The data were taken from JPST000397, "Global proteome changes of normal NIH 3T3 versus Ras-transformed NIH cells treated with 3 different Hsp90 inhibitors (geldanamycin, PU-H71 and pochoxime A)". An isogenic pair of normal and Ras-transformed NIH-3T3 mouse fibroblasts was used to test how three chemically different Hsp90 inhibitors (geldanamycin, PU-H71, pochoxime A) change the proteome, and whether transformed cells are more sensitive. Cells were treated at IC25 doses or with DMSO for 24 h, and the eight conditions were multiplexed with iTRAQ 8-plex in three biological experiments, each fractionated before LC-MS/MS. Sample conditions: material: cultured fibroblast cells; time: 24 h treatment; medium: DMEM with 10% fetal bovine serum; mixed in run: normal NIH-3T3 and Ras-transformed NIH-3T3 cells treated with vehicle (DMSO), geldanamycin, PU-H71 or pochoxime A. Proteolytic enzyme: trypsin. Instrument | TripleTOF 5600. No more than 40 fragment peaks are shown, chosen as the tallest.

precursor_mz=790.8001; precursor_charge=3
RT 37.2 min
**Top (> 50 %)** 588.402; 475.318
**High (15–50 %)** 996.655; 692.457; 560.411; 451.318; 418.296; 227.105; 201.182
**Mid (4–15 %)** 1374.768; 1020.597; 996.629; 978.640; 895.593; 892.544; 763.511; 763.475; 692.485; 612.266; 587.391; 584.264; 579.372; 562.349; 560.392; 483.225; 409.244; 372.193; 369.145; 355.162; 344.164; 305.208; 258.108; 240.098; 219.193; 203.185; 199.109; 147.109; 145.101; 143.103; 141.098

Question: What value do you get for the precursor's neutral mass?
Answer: (m/z − 1.00728) × 3 = 2369.378 Da.

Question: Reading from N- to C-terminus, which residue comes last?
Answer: K (lysine).

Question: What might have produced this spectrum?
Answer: [iTRAQ8plex]-LGLPPLTPEQQEALQK[iTRAQ8plex] (prob. 99%)

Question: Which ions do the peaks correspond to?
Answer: 588.402 -> b3, 475.318 -> b2, 451.318 -> y1, 418.296 -> b1, 560.411 -> a3, 227.105 -> int PE, 692.457 -> y3, 579.372 -> y2, 763.511 -> y4, 355.162 -> int PEQ, 199.109 -> int TP, 892.544 -> y5, 409.244 -> int PPLT, 240.098 -> int EQ-H2O, 562.349 -> y2-NH3, 895.593 -> b6, 996.629 -> b7, 612.266 -> int PEQQE, 1374.768 -> y9, 978.640 -> b7-H2O, 258.108 -> int EQ, 1020.597 -> y6